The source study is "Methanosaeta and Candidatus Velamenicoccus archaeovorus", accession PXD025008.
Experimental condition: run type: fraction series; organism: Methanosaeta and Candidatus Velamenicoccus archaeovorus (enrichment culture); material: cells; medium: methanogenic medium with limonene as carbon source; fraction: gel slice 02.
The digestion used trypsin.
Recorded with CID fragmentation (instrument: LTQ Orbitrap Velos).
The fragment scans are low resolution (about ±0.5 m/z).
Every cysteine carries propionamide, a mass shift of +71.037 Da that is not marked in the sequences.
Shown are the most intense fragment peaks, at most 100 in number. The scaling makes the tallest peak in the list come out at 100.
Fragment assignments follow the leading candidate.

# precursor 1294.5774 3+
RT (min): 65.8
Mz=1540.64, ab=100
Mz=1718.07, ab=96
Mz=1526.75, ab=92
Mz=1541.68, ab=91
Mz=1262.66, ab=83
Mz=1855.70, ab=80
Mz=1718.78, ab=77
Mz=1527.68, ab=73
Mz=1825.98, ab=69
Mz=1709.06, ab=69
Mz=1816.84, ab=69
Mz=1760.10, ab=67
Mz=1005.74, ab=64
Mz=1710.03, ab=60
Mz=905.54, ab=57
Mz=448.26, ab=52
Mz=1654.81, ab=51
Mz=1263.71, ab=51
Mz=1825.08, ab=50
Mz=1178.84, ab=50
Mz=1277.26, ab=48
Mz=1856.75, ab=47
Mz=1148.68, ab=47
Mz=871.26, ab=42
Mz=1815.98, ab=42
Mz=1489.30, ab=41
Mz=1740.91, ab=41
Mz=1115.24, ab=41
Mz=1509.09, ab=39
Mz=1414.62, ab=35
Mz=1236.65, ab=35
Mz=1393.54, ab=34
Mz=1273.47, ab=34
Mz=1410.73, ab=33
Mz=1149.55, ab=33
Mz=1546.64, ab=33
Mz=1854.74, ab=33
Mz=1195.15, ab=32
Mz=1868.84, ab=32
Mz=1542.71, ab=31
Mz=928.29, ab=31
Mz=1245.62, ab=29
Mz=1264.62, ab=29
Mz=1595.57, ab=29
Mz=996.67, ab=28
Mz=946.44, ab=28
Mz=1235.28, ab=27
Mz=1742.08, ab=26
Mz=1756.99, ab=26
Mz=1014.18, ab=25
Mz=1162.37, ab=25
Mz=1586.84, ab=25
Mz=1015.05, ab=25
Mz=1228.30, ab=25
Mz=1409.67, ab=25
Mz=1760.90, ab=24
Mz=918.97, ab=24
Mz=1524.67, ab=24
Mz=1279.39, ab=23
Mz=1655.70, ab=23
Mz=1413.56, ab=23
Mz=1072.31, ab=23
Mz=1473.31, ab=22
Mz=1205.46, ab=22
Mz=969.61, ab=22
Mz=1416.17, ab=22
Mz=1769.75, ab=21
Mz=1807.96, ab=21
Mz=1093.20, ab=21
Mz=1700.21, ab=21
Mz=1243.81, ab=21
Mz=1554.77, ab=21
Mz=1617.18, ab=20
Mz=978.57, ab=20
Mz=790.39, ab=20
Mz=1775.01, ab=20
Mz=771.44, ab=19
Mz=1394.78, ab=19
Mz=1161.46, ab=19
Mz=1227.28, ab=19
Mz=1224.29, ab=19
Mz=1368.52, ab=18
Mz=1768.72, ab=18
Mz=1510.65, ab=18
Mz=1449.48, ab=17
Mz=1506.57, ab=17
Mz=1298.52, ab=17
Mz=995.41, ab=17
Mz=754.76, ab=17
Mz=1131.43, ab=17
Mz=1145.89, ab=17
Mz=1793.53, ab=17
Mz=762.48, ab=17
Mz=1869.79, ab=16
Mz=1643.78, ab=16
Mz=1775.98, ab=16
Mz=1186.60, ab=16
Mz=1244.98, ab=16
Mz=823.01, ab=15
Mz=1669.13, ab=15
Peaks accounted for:
y4	448.26
y7	790.39
y8	905.54
y10	1148.68
y11	1262.66
y13	1540.64
y15	1740.91
y21(2+)	1178.84
y22(2+)	1235.28
b12	1413.56
b13	1526.75
b14	1654.81
b17(2+)	978.57
b18(2+)	1014.18
b20(2+)	1115.24
b26(2+)	1489.30
b27(2+)	1546.64
b30(2+)	1718.07
b31(2+)	1768.72
b32(2+)	1825.08
b17-18(2+)	969.61
b32-18(2+)	1815.98
y10 M+1	1149.55
y11 M+1	1263.71
b13 M+1	1527.68
y13 M+1	1541.68
b14 M+1	1655.70
y15 M+1	1742.08
Leading candidate: DVSENTEYDKMTIQTVTADSIM[Oxidation]MNNEDNDITLSK
Estimated confidence: 0.65
Not ruled out: DVSENTEYDKMTIQTVTADSIMM[Oxidation]NNEDNDITLSK, 0.35
The doubt is over which residue is modified.
Neutral mass: 3880.710 Da